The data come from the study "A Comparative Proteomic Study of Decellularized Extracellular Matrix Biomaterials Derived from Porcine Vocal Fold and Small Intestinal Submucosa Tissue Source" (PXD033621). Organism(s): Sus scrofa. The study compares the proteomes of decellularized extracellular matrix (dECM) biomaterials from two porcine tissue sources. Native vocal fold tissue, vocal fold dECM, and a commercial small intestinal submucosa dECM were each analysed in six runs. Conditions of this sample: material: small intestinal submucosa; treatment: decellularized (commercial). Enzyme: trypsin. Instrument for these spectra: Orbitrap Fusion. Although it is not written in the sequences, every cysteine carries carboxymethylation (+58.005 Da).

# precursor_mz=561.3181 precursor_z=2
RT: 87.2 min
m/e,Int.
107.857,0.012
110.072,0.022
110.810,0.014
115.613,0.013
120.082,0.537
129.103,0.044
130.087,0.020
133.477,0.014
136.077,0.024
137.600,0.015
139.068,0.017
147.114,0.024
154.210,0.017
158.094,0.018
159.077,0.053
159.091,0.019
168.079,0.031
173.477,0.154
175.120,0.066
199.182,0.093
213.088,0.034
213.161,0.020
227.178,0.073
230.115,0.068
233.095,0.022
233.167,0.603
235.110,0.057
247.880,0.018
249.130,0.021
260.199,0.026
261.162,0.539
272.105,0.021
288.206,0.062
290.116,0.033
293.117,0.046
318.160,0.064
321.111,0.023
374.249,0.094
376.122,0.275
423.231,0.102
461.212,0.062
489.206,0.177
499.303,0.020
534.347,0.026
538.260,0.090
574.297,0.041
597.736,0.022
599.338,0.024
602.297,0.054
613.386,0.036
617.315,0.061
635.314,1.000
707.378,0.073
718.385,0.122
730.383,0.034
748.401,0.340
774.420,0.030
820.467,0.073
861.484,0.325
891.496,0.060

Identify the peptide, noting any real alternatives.
FLILPDM(diox)LK, highly likely, 90%

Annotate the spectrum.
120.082	immonium F
129.103	y1-H2O
130.087	y1-NH3
147.114	y1
199.182	LI-CO internal
213.088	PD internal
227.178	LI internal
233.167	a2
260.199	y2
261.162	b2
318.160	y5(2+)
374.249	b3
376.122	PDM(diox) internal
423.231	y3
489.206	LPDM(diox) internal
538.260	y4
635.314	y5
730.383	y6-H2O
748.401	y6
861.484	y7

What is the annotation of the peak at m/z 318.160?
The identity of the m/z 318.160 peak is y5(2+): the last 5 residues (PDMLK), charge 2+.